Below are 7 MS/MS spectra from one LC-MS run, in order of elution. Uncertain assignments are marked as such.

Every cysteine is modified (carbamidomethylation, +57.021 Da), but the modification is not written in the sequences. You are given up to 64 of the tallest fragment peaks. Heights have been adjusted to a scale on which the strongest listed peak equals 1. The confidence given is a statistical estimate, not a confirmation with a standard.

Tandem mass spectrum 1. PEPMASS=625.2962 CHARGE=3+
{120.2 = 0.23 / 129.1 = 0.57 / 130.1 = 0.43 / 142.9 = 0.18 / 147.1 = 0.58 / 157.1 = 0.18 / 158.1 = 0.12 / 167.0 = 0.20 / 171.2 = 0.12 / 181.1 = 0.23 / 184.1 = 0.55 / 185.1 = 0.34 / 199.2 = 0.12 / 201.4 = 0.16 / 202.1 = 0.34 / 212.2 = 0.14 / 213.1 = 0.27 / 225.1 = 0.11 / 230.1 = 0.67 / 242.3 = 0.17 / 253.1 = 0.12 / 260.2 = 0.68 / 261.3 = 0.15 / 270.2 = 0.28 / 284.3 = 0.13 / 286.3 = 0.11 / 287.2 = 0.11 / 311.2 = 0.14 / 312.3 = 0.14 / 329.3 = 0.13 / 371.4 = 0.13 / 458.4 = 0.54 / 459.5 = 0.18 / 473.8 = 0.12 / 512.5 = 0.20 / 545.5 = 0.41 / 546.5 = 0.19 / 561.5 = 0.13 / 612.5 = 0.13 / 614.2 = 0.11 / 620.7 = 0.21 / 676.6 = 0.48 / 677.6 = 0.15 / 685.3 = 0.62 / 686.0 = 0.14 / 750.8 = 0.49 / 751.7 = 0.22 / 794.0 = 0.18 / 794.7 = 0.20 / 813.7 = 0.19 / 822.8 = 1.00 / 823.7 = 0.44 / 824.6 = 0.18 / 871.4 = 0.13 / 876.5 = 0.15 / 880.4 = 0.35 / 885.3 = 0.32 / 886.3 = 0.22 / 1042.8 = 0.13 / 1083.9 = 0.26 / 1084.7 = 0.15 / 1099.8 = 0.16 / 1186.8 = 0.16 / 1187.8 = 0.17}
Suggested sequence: NDGSMERPYFMSPTLK selected as M+1
Assignment confidence: confident
Lower-ranked matches: n/a
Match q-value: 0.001
Ion assignments: {"F immonium": 120.2, "y1": 147.1, "a2": 202.1, "b2-H2O": 212.2, "b2-NH3": 213.1, "b2": 230.1, "y2-H2O": 242.3, "y2": 260.2, "b3-NH3": 270.2, "b3": 287.2, "y4": 458.4, "y4 M+1": 459.5, "y5": 545.5, "y5 M+1": 546.5, "y10^2+": 620.7, "y6": 676.6, "y6 M+1": 677.6, "y11^2+": 685.3, "y12^2+": 750.8, "y13^2+": 794.0, "y14^2+": 822.8, "y15^2+": 880.4, "y9": 1083.9, "y9 M+1": 1084.7}

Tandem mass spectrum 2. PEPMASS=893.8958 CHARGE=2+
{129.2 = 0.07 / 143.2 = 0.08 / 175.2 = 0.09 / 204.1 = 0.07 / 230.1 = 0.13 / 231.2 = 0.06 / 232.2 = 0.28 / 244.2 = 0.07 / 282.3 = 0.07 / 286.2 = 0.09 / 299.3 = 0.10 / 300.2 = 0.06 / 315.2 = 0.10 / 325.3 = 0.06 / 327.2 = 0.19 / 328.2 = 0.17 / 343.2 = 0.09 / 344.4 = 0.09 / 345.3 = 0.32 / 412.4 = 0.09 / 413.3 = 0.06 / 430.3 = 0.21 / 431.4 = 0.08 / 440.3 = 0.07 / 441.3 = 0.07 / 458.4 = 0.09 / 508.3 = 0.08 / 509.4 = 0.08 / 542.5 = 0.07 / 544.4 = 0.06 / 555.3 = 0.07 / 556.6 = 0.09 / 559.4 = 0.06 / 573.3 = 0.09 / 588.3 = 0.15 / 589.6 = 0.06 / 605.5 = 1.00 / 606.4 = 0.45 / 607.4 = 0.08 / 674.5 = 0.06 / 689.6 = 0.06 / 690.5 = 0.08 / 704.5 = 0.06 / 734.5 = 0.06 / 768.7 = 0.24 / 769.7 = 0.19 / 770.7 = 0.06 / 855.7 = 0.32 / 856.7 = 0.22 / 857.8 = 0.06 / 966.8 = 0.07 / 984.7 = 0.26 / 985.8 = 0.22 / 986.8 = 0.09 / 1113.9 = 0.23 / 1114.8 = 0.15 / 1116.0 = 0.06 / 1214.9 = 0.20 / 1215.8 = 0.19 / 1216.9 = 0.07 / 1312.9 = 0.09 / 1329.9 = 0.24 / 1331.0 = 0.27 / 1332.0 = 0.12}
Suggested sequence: DN[Deamidated]GGLDTEESYPYLGR
Assignment confidence: fairly confident
Lower-ranked matches: n/a
Precursor mass error: +4.3 ppm
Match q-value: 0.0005
Ion assignments: {"y1": 175.2, "y2": 232.2, "b4-H2O": 327.2, "b4": 345.3, "a5": 430.3, "b5-H2O": 440.3, "b5": 458.4, "y4": 508.3, "b6-H2O": 555.3, "b6-NH3": 556.6, "b6": 573.3, "y5": 605.5, "y5 M+1": 606.4, "b7": 674.5, "y6": 768.7, "y7": 855.7, "y7 M+1": 856.7, "y8-H2O": 966.8, "y8": 984.7, "y9": 1113.9, "y9 M+1": 1114.8, "y10": 1214.9, "y10 M+1": 1215.8, "y11-NH3": 1312.9, "y11": 1329.9}

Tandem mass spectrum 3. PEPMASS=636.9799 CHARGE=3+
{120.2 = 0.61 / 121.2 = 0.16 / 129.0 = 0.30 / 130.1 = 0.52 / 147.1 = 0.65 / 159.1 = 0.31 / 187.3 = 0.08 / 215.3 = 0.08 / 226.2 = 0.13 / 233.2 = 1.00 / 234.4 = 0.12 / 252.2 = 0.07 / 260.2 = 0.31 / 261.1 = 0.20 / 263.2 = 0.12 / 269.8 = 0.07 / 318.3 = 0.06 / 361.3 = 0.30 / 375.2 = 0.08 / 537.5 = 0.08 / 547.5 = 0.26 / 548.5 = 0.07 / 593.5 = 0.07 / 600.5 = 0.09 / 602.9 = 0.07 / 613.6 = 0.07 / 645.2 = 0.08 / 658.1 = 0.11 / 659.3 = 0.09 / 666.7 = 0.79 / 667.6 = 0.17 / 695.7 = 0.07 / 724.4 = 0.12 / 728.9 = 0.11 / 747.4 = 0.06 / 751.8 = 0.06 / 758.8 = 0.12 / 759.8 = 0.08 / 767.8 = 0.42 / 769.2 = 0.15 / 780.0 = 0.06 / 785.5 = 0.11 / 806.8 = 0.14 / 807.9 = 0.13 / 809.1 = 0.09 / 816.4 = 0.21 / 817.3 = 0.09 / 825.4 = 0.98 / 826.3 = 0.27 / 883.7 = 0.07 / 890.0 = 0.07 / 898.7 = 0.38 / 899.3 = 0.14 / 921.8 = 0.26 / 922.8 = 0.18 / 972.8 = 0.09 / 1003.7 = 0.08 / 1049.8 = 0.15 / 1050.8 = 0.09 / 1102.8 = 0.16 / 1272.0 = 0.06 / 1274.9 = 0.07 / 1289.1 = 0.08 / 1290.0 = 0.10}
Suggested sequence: IFNSDGPQ[Deamidated]KDCVWTIK
Assignment confidence: tentative
Lower-ranked matches: n/a
Ion assignments: {"F immonium": 120.2, "y1": 147.1, "W immonium": 159.1, "a2": 233.2, "y2": 260.2, "y3": 361.3, "b3": 375.2, "y4": 547.5, "y4 M+1": 548.5, "y11-H2O^2+": 658.1, "y11^2+": 666.7, "y12^2+": 724.4, "y13^2+": 767.8, "y6": 806.8, "y15^2+": 898.7, "y7": 921.8, "y7 M+1": 922.8, "y8": 1049.8, "y8 M+1": 1050.8}

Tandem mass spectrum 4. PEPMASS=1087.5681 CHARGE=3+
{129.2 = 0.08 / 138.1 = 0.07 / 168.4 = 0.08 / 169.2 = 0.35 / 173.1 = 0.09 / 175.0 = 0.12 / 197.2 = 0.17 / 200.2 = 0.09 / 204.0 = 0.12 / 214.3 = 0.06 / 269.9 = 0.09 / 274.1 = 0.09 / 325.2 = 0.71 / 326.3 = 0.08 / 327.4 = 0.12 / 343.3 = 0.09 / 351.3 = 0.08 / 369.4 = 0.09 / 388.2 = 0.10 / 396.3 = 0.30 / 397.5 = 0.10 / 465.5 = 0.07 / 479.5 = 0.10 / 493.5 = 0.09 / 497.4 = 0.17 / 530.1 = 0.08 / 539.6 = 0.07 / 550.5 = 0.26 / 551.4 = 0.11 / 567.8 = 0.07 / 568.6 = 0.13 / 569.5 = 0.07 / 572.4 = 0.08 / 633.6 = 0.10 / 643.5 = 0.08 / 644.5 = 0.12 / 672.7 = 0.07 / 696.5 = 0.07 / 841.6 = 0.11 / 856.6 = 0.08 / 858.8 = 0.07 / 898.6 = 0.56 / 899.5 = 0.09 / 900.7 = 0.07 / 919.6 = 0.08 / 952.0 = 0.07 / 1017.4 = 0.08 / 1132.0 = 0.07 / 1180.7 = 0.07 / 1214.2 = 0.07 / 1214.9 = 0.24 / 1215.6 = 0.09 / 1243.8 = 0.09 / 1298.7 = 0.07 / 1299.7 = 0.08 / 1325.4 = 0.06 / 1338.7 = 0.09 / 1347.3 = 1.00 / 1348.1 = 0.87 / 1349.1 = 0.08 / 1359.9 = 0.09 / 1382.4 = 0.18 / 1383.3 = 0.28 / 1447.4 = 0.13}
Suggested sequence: TAPVQAPPAPVVVSETPEPTMTSGVYRPPGAR selected as M+1
Assignment confidence: fairly confident
Lower-ranked matches: n/a
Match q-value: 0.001
Ion assignments: {"b2": 173.1, "y1": 175.0, "y6^2+": 327.4, "b4-H2O": 351.3, "b4": 369.4, "b5-H2O or y5-H2O": 479.5, "y5 or b5": 497.4, "b6-H2O": 550.5, "b6": 568.6, "y16^2+": 858.8, "y26^3+ or y8-NH3": 898.6, "y19^2+": 1017.4, "y27^2+ or b27^2+": 1382.4}

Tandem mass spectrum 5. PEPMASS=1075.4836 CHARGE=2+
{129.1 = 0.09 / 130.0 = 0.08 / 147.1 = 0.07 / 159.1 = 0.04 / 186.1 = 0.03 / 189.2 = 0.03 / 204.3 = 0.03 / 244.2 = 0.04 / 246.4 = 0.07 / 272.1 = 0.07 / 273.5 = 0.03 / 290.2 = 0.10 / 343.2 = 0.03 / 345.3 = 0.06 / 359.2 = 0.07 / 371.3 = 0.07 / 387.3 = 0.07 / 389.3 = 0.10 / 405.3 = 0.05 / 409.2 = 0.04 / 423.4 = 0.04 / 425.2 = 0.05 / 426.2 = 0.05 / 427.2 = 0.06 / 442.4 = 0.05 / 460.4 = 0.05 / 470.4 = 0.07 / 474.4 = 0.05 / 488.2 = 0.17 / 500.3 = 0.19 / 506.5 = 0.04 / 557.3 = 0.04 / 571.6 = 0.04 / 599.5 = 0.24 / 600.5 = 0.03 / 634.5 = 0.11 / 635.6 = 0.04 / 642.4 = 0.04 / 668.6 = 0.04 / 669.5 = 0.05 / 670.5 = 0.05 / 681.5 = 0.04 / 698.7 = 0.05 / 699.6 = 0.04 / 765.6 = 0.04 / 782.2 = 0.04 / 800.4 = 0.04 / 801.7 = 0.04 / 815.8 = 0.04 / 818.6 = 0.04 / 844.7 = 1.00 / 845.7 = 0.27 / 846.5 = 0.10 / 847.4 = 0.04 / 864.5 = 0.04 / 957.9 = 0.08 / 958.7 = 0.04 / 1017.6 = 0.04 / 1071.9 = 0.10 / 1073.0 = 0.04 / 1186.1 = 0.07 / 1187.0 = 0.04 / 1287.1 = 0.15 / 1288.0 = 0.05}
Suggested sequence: ECDTN[Deamidated]GWTNNIPLCEVVK
Assignment confidence: fairly confident
Lower-ranked matches: n/a
Precursor mass error: +3.3 ppm
Ion assignments: {"y1": 147.1, "W immonium": 159.1, "y2": 246.4, "b2-H2O": 272.1, "b2": 290.2, "y3": 345.3, "b3-H2O": 387.3, "b3": 405.3, "y4": 474.4, "b4-H2O": 488.2, "b4": 506.5, "y5": 634.5, "y5 M+1": 635.6, "y13^2+": 765.6, "y7": 844.7, "y7 M+1": 845.7, "b7-H2O": 846.5, "b7": 864.5, "y8": 957.9, "y8 M+1": 958.7, "y9": 1071.9, "y9 M+1": 1073.0, "y11": 1287.1, "y11 M+1": 1288.0}

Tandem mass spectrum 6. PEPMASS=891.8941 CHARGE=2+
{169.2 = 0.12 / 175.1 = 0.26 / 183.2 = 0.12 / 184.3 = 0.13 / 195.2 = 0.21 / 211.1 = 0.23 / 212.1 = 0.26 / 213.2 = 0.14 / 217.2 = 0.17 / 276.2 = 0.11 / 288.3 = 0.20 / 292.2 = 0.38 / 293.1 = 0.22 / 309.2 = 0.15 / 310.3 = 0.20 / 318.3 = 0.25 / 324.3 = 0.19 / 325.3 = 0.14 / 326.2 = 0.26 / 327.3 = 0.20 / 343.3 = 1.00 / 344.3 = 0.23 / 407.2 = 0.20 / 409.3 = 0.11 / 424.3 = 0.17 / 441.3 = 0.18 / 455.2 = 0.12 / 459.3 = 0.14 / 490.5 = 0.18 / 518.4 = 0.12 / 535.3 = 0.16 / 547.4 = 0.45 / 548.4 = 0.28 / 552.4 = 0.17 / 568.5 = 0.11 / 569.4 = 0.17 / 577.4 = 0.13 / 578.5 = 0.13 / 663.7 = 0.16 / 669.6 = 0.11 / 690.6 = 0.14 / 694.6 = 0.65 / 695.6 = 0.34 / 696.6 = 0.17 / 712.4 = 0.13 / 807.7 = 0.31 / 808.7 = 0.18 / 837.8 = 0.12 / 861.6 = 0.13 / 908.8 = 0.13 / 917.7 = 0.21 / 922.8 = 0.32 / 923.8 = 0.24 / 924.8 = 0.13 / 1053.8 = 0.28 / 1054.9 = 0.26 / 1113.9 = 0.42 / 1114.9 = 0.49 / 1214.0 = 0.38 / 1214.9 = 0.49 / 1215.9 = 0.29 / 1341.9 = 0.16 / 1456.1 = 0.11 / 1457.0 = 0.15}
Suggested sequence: NPDNQCMDIFGFPAR selected as M+1
Assignment confidence: confident
Lower-ranked matches: n/a
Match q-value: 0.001
Ion assignments: {"y1": 175.1, "a2": 184.3, "b2-NH3": 195.2, "b2": 212.1, "b3-H2O": 309.2, "b3-NH3": 310.3, "y3": 343.3, "b4-NH3": 424.3, "b4": 441.3, "y4": 490.5, "y5": 547.4, "b5-NH3": 552.4, "b5": 569.4, "y6": 694.6, "y6 M+1": 695.6, "b6-NH3": 712.4, "y7": 807.7, "y7 M+1": 808.7, "y8": 922.8, "y9": 1053.8, "y10": 1214.0, "y11": 1341.9, "y12": 1456.1}

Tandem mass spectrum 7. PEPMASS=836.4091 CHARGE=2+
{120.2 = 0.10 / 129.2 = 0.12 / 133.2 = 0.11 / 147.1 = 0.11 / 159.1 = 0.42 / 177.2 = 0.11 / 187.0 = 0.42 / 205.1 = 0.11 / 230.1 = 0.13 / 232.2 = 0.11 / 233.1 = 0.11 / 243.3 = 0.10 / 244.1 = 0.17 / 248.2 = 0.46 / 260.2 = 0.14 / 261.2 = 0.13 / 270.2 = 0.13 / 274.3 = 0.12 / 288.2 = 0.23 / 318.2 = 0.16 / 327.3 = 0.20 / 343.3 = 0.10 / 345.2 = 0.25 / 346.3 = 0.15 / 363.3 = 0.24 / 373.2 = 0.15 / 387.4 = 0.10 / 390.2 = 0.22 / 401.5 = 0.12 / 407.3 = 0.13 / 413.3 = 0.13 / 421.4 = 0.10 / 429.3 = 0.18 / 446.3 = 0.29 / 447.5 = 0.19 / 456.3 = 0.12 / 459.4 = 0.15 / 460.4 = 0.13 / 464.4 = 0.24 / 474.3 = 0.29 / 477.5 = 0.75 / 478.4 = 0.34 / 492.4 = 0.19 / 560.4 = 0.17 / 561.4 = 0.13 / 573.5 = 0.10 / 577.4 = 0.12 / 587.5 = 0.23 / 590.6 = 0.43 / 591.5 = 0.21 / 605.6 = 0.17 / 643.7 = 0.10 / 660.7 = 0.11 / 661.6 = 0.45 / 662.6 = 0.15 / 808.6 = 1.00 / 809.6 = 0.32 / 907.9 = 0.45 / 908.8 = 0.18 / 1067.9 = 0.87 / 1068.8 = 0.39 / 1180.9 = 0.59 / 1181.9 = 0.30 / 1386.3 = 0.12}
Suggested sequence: TGEGFLCVFAINN[Deamidated]TK
Assignment confidence: confident
Lower-ranked matches: n/a
Precursor mass error: +3.7 ppm
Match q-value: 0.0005
Ion assignments: {"F immonium": 120.2, "y1-H2O": 129.2, "y1": 147.1, "b2": 159.1, "y2": 248.2, "a3": 260.2, "b3": 288.2, "b4-H2O": 327.3, "b4": 345.2, "y3": 363.3, "y4-H2O": 459.4, "a5": 464.4, "b5-H2O": 474.3, "y4": 477.5, "b5": 492.4, "y5-NH3": 573.5, "a6": 577.4, "b6-H2O": 587.5, "y5": 590.6, "y5 M+1": 591.5, "b6": 605.6, "y6": 661.6, "y6 M+1": 662.6, "y7": 808.6, "y7 M+1": 809.6, "y8": 907.9, "y8 M+1": 908.8, "y9": 1067.9, "y9 M+1": 1068.8, "y10": 1180.9, "y10 M+1": 1181.9}

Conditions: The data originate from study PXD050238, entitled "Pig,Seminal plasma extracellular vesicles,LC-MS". Taxon: Sus scrofa domesticus. Conditions of this sample: strain: Yorkshire; material: seminal plasma extracellular vesicles; extract: ultracentrifugation-isolated vesicles, urea lysis, FASP trypsin digest. Peptides were produced with trypsin as the protease. The spectra come from Orbitrap Fusion, and fragmentation was by HCD. Fragment m/z values are accurate only to about 0.5.